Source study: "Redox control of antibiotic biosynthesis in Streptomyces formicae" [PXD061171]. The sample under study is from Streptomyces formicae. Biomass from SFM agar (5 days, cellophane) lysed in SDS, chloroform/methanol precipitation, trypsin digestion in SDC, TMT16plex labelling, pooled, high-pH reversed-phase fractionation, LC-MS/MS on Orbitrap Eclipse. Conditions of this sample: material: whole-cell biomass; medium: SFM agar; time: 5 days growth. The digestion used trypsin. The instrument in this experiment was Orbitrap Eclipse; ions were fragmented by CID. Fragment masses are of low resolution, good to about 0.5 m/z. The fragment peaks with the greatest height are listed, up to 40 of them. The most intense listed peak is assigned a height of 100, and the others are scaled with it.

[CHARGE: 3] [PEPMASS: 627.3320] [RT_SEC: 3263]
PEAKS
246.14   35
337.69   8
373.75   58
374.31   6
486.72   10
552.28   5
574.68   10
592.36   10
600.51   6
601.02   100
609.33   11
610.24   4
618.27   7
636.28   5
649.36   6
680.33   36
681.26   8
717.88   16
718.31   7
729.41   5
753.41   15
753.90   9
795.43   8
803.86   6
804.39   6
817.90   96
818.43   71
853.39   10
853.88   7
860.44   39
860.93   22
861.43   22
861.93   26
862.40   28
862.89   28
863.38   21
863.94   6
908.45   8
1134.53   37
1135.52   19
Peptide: [TMTpro]-AVRDPELDAYAEAR
Assignment confidence: near certain
Modified residues: a TMTpro tag on the N-terminus | Precursor mass error: -1.0 ppm | Explained intensity: 56% | Bonds covered: 8 of 13 | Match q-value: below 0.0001 | Measured neutral mass: 1878.974 Da
Peak identities:
246.14	y2
373.75	b4++
486.72	b6++
601.02	b8++
609.33	y5
610.24	y5 M+1
636.28	b9++
680.33	y6
681.26	y6 M+1
717.88	b10++
729.41	b4-NH3
795.43	y7
817.90	b12++
853.39	b13++
908.45	y8
1134.53	y10
1135.52	y10 M+1